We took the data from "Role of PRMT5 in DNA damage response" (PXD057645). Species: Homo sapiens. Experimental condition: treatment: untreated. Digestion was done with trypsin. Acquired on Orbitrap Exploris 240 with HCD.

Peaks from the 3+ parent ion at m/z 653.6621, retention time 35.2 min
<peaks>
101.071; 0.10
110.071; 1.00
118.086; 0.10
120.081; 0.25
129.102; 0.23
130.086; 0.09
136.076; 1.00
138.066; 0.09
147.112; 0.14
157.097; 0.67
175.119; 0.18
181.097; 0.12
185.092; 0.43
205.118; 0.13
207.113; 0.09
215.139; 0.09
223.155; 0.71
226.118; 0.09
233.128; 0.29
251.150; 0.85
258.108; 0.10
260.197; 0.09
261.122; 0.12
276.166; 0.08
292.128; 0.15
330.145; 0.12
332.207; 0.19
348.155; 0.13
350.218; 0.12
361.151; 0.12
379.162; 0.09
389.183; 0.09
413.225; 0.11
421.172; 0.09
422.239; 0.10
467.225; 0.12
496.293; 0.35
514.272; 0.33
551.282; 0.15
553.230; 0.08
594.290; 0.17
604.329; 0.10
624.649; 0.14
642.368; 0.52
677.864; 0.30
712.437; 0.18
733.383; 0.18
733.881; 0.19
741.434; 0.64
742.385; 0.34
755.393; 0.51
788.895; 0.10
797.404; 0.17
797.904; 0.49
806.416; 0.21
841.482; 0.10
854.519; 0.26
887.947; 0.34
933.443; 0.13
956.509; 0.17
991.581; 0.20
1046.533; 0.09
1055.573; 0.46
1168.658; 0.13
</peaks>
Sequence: SPYQEFTDHLVKTHTR (near certain, 99%)
Chemical formula: C87H131N25O27
Monoisotopic mass: 1957.9646 Da
Share of listed intensity explained: 75%
Backbone bonds with an ion: 14 of 15
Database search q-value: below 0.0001
Protein match: Small ribosomal subunit protein uS5 (RPS2, P15880)
Residues: 264-279
Protein's organism: Homo sapiens
Measured neutral mass: 1957.964 Da
Order not shown by the fragments: T7-D8
Interpreted peaks: 101.071 [Imm-Q], 110.071 [Imm-H], 120.081 [Imm-F], 136.076 [Imm-Y], 157.097 [a2], 175.119 [y1], 185.092 [b2], 223.155 [int(HL-CO)], 233.128 [int(PY-CO)], 251.150 [int(HL)], 258.108 [int(QE)], 261.122 [int(PY)], 276.166 [y2], 292.128 [int(YQ)], 330.145 [b3-H2O], 348.155 [b3], 350.218 [int(HLV)], 389.183 [int(PYQ)], 413.225 [y3], 421.172 [int(YQE)], 467.225 [int(TDHL)], 496.293 [y8++], 514.272 [y4], 553.230 [b9++], 604.329 [y10++], 624.649 [y15+++], 642.368 [y5], 677.864 [y11++], 733.383 [y12-H2O++], 733.881 [y12-H2O++ iso1], 741.434 [y6], 742.385 [y12++], 797.404 [y13-H2O++], 797.904 [y13-NH3++], 806.416 [y13++], 854.519 [y7], 887.947 [y14++], 991.581 [y8]